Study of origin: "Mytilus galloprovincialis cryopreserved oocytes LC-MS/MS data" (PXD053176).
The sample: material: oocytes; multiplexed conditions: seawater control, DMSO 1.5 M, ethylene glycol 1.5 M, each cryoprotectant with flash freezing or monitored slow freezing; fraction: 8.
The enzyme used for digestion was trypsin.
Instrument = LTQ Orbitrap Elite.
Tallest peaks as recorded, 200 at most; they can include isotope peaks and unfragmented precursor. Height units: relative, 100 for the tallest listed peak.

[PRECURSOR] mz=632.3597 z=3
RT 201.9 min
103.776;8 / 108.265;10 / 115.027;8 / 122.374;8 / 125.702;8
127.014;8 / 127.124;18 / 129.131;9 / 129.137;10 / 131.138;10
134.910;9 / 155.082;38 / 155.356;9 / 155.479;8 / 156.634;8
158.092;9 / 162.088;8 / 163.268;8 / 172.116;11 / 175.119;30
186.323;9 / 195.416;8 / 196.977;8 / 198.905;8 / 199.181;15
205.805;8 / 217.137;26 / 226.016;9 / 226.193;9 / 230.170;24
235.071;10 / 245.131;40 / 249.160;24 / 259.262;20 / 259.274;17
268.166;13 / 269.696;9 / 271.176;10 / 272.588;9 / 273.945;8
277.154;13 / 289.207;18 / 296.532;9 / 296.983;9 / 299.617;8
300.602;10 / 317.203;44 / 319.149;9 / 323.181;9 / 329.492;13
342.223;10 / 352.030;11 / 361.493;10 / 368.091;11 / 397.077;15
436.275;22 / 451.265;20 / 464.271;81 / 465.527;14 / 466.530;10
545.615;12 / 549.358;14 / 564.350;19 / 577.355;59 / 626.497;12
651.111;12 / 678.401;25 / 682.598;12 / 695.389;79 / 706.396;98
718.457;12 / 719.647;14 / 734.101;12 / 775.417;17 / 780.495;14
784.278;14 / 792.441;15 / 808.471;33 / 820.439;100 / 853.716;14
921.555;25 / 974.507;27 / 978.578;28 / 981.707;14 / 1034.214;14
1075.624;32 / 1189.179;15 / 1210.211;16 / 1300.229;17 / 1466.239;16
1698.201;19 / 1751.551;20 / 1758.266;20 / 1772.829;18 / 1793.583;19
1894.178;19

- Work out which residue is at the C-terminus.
  R = arginine.

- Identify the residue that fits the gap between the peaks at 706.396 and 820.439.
  The step is 114.043; asparagine (N) has residue mass 114.043 and matches it.

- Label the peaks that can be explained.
  y1 +R at 175.119, y3 +YL at 451.265, y4 +L at 564.350, y5 +M at 695.389, y6 +I at 808.471, y7 +L at 921.555, y8 +G at 978.578, y9 +P at 1075.624, b1 +[+229.1629]-S at 317.203, b2 +F at 464.271, b3 +L at 577.355, b4 +E at 706.396, b5 +N at 820.439, b7 +PG at 974.507, y1-NH3 at 158.092, y2-NH3 at 271.176, a1 at 289.207, a2 at 436.275, a3 at 549.358, a4 at 678.401, a5 at 792.441, internal PG at 155.082, internal IM-CO at 217.137, internal IM at 245.131, internal LY-CO at 249.160, internal PGL at 268.166, internal LY at 277.154, tag ion at 230.170, reporter at 127.124, reporter at 129.131, reporter at 129.137, reporter at 131.138

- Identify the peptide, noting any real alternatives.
  [+229.1629]-SFLENPGLIMLYLR
Conf.: very high, 99%